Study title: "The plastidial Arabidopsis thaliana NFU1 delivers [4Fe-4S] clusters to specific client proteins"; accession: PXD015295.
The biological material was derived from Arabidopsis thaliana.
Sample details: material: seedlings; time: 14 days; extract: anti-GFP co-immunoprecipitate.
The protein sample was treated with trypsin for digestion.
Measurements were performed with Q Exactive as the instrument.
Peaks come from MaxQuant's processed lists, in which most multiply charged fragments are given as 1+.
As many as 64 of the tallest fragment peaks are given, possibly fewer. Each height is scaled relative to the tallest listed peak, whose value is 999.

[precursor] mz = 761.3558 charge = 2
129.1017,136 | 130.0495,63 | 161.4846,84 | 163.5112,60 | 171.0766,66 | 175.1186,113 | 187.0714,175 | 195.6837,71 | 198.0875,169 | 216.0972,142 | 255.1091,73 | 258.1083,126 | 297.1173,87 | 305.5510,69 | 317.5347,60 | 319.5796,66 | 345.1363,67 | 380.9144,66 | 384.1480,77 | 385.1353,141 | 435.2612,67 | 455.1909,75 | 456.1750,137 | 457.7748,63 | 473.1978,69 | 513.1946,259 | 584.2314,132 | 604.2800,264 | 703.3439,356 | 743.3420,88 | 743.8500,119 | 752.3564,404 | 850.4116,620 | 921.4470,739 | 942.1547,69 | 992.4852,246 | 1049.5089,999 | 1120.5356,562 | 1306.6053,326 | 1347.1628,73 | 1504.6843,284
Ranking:
  QSGEAGAAFVNSGGNR, 0.99
Modifications: none; Chemical formula: C61H96N22O24; Backbone bonds with an ion: 9 of 15; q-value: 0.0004; Residues the ladder does not order: Q1-S2, G3-E4, N11-N15
Marked peaks: 1049.51 = y11, 921.45 = y9, 850.41 = y8, 1120.54 = y12, 752.36 = precursor-H2O++, 703.34 = y7, 1306.61 = y14, 604.28 = y6, 513.19 = b6-NH3, 992.49 = y10, 187.07 = internal GE, 198.09 = b2-H2O, 216.10 = b2, 385.14 = b4-NH3, 456.18 = b5-NH3, 584.23 = b7-NH3, 258.11 = internal GEA, 175.12 = y1, 384.15 = b4-H2O, 455.19 = b5-H2O, 255.11 = b3-H2O, 473.20 = b5, 345.14 = internal SGEA